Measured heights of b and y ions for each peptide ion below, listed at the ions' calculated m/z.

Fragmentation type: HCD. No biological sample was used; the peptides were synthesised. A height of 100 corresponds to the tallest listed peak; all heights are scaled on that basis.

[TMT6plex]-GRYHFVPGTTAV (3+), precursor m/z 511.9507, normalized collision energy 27
118.086	50	y1
189.123	57	y2
290.171	5	y3
445.745	9	b5^2
495.280	66	b6^2
545.293	5	y6
572.317	30	b8^2
622.841	43	b9^2
624.330	9	y11^2
673.364	100	b10^2
708.883	68	b11^2
989.552	11	b6

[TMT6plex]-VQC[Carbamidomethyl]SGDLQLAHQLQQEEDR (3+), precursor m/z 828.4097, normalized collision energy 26
175.119	50	y1
290.146	33	y2
329.239	17	b1
419.188	17	y3
457.297	8	b2
548.231	14	y4
591.779	83	y9^2
617.328	7	b3
627.297	39	y10^2
676.290	19	y5
683.839	32	y11^2
704.360	6	b4
719.869	67	b11^2
783.898	98	b12^2
804.410	90	y13^2
840.440	47	b13^2
876.408	100	b6
904.470	29	b14^2
917.432	51	y7
968.499	15	b15^2
989.492	23	b7
1013.966	7	y17^2
1033.020	11	b16^2
1045.491	61	y8
1077.995	7	y18^2
1097.542	20	b17^2
1117.551	25	b8
1155.055	28	b18^2
1182.550	42	y9
1230.635	13	b9
1253.587	21	y10
1301.672	29	b10
1366.671	10	y11

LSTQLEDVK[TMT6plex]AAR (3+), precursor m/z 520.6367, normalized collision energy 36
175.119	43	y1
201.123	12	b2
246.156	5	y2
317.193	5	y3
337.729	8	y4^2
387.263	40	y5^2
430.230	2	b4
444.777	26	y6^2
509.298	66	y7^2
565.840	100	y8^2
622.358	5	b9^2
629.869	41	y9^2
680.393	62	y10^2
723.909	64	y11^2
773.519	2	y5
1017.589	2	y7
1130.673	3	y8

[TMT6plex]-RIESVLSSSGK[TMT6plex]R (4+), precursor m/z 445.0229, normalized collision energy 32
175.119	29	y1
314.703	29	b3^2
407.753	29	b5^2
425.751	71	y6^2
464.295	43	b6^2
482.293	100	y7^2
507.811	29	b7^2
531.827	43	y8^2
534.991	57	b11^3
551.327	29	b8^2
575.343	71	y9^2
639.864	14	y10^2

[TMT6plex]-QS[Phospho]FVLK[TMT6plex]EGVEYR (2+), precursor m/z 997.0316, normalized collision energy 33
175.119	31	y1
338.182	100	y2
358.229	53	b1
467.225	10	y3
525.227	9	b2
555.311	2	y7^2
566.293	4	y4
611.853	4	y8^2
623.315	65	y5
661.388	4	y9^2
734.922	20	y10^2
752.357	20	y6
763.923	3	b9^2
771.364	14	b4
818.421	4	y11^2
828.444	4	b10^2
884.448	10	b5
909.976	8	b11^2
1109.615	11	y7
1222.699	16	y8
1241.706	2	b6
1321.768	7	y9
1370.749	2	b7
1468.836	14	y10

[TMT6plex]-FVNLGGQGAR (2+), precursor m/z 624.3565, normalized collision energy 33
175.119	82	y1
303.178	15	y3
377.239	89	b1
476.307	55	b2
545.279	38	y6
590.350	64	b3
658.363	29	y7
703.434	48	b4
760.456	35	b5
772.406	74	y8
817.477	24	b6
871.474	100	y9
945.536	34	b7
1002.557	19	b8
1073.594	22	b9